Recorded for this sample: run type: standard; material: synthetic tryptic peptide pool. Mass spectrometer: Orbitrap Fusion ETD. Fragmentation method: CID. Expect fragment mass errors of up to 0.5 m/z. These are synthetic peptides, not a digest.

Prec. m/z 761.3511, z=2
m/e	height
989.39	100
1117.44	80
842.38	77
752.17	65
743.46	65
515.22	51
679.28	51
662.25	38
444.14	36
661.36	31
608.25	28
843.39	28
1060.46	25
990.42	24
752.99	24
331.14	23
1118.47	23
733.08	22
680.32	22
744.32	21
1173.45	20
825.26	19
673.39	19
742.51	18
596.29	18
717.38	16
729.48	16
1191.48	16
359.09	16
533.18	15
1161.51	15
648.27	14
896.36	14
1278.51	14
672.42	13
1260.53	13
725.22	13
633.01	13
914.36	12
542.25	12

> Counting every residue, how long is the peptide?
14 amino acid residues.

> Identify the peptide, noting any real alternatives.
EAGFGAFYANYSPK 0.90

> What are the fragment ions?
y3 331.14 | y5 608.25 | y6 679.28 | y7 842.38 | y8 989.39 | y9 1060.46 | y10 1117.44 | y11²⁺ 633.01 | y12²⁺ 661.36 | b6 533.18 | b9 914.36 | b11 1191.48 | b12 1278.51 | b5-H2O 444.14 | b6-H2O 515.22 | b8-H2O 825.26 | b9-H2O 896.36 | b11-H2O 1173.45 | b12-H2O 1260.53 | b7-H2O or y6-NH3 662.25 | p-H2O²⁺ 752.17 | y8 13C 990.42 | y10 13C 1118.47